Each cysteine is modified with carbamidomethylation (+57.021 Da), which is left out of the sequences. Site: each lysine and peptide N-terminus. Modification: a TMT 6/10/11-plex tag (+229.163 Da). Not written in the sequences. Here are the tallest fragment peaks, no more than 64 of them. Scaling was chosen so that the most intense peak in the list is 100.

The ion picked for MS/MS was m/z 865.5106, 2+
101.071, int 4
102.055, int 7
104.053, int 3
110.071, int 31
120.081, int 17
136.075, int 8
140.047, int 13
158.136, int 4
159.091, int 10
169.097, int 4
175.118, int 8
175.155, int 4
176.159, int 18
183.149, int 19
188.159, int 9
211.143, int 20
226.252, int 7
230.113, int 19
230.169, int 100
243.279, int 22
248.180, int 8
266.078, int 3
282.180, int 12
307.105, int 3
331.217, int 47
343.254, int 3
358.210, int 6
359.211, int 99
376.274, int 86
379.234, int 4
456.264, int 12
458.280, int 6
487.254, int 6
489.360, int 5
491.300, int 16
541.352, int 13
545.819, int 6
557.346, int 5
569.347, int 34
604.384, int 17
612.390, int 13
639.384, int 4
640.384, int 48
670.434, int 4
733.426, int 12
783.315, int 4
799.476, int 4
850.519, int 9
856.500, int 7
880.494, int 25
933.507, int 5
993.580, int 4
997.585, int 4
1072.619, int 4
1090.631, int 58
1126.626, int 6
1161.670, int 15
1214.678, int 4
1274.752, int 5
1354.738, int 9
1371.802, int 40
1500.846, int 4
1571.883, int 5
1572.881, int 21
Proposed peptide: EPLAPIFELDK (near certain)
Elemental formula: C76[13C]8H134N14[15N]2O22 | Theoretical neutral mass: 1729.0068 Da | Precursor error: -0.1 ppm | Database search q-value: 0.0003 | Taxon: Nematostella vectensis | Precursor neutral mass: 1729.007 Da
Fragment annotation:
m/z 376.274: y1
m/z 491.300: y2
m/z 604.384: y3
m/z 733.426: y4
m/z 880.494: y5
m/z 993.580: y6
m/z 1090.631: y7
m/z 545.819: y7++
m/z 1161.670: y8
m/z 1274.752: y9
m/z 1371.802: y10
m/z 359.211: b1
m/z 456.264: b2
m/z 569.347: b3
m/z 640.384: b4
m/z 850.519: b6
m/z 997.585: b7
m/z 1126.626: b8
m/z 1354.738: b10
m/z 1072.619: y7-H2O
m/z 331.217: a1
m/z 541.352: a3
m/z 612.390: a4
m/z 856.500: prec-H2O++
m/z 169.097: internal AP
m/z 183.149: internal PL-CO
m/z 211.143: internal PL
m/z 282.180: internal PLA
m/z 358.210: internal PIF
m/z 379.234: internal PLAP
m/z 487.254: internal PIFE
m/z 639.384: internal PLAPIF
m/z 102.055: imm E
m/z 120.081: imm F
m/z 230.169: whole tag

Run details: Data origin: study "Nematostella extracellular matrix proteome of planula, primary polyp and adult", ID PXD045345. Derived from Nematostella vectensis. The sample: material: decellularized mesoglea (extracellular matrix). Proteins were proteolysed with trypsin. Data acquired on Q Exactive.